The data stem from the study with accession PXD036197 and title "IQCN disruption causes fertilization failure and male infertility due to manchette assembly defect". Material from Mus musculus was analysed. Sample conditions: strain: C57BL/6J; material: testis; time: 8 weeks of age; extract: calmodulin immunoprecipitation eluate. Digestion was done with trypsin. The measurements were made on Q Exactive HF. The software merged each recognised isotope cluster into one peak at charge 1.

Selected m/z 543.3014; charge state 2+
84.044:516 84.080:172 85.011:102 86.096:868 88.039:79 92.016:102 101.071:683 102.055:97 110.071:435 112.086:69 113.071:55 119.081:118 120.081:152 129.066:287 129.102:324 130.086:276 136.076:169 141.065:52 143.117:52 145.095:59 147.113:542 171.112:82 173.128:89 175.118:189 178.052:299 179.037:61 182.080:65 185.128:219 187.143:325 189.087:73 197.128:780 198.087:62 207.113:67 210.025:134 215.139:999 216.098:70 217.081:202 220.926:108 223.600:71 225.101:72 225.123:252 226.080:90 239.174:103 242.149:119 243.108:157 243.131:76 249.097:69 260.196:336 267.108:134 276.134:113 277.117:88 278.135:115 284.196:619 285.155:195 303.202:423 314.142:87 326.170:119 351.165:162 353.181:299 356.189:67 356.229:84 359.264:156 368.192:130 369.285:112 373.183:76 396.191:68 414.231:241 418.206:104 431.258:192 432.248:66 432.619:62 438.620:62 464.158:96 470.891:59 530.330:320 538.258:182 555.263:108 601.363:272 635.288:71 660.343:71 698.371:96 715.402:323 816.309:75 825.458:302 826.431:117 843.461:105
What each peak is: imm. E-H2O = 84.044, imm. K-NH3 = 84.080, imm. L/I = 86.096, imm. Q = 101.071, a1 = 102.055, y1-H2O = 129.102, y1-NH3 = 130.086, y1 = 147.113, a2 = 215.139, b2-H2O = 225.123, b2 = 243.131, NAV internal = 285.155, y3 = 303.202, QNA internal = 314.142, b3-H2O = 353.181, IQN internal = 356.189, y4-NH3 = 414.231, y4 = 431.258, y5 = 530.330, b5-H2O = 538.258, y6 = 601.363, y7-NH3 = 698.371, y7 = 715.402, y8-NH3 = 826.431, y8 = 843.461
First choice: EIQNAVQGVK
Posterior probability: 99%
Mods: none
Chemical formula: C46H80N14O16
Matched intensity: 47%
Bonds covered: 7 of 9
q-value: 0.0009
Protein match: Clusterin (Clu, Q06890)
Position in protein: 44-53
Measured neutral mass: 1084.588 Da
Order not fixed by the main ion series: E1-I2, G8-V9